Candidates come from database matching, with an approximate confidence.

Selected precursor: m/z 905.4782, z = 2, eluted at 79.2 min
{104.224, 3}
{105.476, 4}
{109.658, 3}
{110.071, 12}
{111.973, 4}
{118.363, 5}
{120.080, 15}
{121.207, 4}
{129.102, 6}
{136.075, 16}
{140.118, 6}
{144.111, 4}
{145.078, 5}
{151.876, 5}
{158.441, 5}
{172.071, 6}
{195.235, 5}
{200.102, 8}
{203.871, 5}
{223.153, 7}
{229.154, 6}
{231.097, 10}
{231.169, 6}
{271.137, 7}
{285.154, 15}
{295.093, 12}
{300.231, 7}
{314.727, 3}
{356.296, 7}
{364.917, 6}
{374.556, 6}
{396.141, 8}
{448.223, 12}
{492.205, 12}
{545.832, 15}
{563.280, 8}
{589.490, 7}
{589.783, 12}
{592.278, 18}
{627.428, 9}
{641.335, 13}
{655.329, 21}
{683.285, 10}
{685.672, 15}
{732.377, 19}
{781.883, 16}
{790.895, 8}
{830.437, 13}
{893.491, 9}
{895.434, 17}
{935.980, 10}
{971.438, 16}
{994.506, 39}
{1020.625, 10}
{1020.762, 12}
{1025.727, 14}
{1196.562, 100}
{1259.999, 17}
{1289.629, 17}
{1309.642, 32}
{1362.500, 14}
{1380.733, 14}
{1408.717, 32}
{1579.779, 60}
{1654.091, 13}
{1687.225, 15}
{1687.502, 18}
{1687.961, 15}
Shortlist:
* QTRAFQYVSDLVNGLV (probable, 90%)
Mods: none
Molecular formula: C81H128N22O25
Theoretical neutral mass: 1808.9421 Da
Precursor mass error: -0.1 ppm
Matched intensity: 46%
Cleavages seen: 7 of 15
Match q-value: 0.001
Organism: Bos taurus
Peak assignments: 231.169 [y2], 732.377 [b6], 895.434 [b7], 994.506 [b8], 1196.562 [b10], 1309.642 [b11], 655.329 [b11²⁺], 1408.717 [b12], 1579.779 [b14], 589.783 [b10-H2O²⁺], 781.883 [b14-NH3²⁺], 172.071 [internal NG], 271.137 [internal VNG], 285.154 [internal NGL], 120.080 [Imm-F], 136.075 [Imm-Y]

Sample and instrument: The biological source of the sample is Bos taurus. Enzyme field: none; sample not digested.